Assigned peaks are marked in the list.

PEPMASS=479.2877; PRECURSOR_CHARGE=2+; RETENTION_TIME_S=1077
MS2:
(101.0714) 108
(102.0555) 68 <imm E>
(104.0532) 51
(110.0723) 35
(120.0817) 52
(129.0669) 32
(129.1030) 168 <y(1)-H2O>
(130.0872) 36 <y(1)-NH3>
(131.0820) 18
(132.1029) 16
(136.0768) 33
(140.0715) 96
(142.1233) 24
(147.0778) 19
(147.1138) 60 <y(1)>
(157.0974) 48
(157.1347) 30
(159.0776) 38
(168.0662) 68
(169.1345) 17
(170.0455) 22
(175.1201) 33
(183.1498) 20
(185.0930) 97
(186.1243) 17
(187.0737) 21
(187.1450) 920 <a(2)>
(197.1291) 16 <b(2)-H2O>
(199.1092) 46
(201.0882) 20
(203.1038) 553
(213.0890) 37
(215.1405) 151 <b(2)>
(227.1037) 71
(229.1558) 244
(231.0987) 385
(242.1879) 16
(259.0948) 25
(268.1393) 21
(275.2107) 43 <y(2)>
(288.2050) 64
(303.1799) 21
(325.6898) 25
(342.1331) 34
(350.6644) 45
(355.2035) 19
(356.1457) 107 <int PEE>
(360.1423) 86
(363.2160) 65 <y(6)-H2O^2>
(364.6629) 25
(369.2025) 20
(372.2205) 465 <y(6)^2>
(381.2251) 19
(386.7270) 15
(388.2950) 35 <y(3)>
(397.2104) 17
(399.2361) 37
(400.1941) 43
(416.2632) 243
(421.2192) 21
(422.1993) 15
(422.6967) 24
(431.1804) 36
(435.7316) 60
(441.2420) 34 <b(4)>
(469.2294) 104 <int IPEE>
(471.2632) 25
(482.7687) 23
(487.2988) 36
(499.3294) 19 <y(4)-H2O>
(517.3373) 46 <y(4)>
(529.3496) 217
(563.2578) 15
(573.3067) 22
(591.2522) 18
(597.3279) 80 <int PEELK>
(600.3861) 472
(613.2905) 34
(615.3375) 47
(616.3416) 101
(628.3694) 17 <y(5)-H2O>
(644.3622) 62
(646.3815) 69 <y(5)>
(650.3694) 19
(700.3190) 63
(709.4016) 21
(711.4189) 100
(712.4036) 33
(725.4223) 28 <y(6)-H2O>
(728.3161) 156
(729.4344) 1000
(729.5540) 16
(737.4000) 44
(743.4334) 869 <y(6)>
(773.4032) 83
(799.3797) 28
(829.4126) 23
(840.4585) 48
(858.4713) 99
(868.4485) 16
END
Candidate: TIPEELKK
Match confidence: 0.99
Lower-ranked matches: none
Matched intensity: 36%
Measured neutral mass: 956.561 Da
Specificity: one end was not made by the enzyme
Order not shown by the fragments: T1-I2

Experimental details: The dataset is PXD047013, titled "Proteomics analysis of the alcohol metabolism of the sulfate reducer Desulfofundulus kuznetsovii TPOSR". Sample source (organism): Desulfofundulus sp. TPOSR. The sample: strain: TPOSR (DSM 110707); genome: GCF_011393055.1; material: cells; treatment: methanol (20 mM) as electron donor; time: mid-exponential phase. Enzyme: trypsin. Which instrument and fragmentation? Orbitrap Exploris 480 and HCD.